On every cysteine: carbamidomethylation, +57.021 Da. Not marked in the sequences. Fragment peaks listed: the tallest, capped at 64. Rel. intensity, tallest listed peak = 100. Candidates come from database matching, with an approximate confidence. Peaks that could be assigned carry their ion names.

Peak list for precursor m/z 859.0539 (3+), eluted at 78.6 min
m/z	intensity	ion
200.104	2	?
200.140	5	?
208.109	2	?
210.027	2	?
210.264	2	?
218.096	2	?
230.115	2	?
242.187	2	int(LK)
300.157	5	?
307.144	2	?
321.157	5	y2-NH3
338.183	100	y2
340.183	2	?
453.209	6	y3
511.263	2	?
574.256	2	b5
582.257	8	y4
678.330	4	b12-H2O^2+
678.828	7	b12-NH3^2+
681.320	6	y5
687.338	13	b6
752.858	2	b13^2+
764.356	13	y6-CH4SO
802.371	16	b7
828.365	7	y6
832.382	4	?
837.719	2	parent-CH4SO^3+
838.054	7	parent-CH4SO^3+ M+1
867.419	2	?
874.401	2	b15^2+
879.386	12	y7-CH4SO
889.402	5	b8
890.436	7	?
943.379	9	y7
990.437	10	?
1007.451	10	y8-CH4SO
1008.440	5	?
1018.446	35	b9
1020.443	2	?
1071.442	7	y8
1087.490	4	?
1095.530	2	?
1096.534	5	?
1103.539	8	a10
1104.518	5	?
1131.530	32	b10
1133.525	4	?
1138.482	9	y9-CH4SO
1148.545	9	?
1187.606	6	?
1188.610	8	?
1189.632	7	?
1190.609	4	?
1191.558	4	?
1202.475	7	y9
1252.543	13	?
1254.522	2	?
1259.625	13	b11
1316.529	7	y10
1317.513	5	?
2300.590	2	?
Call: SDQSRLDSELKNMQDM[Oxidation]VEDYR, 0.99
Modifications: oxidation on M16; Precursor error: +2.8 ppm; Share of listed intensity explained: 72%; From protein: Keratin, type II cytoskeletal 1 (KRT1, P04264); Order taken from the database: S1-R5, Y20-R21

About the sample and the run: organism=Toxoplasma gondii RH. Conditions of this sample: strain: RH; material: tachyzoites (purified from human foreskin fibroblasts); treatment: biotin 160 µM; time: 18 h; medium: D10 medium on human foreskin fibroblasts; extract: streptavidin pull-down of biotinylated proteins, on-bead trypsin digest. Proteolysis: trypsin. Recorded on Q Exactive.